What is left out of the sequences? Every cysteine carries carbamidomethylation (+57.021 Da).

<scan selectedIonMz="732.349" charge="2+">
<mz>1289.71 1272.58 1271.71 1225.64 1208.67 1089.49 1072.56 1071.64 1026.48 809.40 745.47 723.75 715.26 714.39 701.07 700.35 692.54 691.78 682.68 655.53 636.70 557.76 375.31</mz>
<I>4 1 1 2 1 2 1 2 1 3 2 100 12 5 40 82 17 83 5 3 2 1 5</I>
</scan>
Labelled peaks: 375.31 [y3] | 809.40 [y7] | 655.53 [b5] | 1089.49 [b9] | 1289.71 [b11] | 1071.64 [b9-H2O] | 1271.71 [b11-H2O] | 723.75 [prec-H2O 2+]
Ranking:
1. QRQLEM(+15.99)SAEAER | 90%
PTMs: oxidation on M6
Matched intensity: 32%
Cleavages seen: 3 of 11
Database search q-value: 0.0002
Protein: Plectin (PLEC, Q15149)
Location: 2510-2521

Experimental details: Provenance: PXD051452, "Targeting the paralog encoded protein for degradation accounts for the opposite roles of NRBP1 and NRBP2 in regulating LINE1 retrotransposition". organism=Homo sapiens. Experimental condition: strain: MCF-7; material: cells; extract: immunoprecipitate, in-gel trypsin digest. Protein cleavage by trypsin. MS2 resolution: low (0.5 m/z tolerance).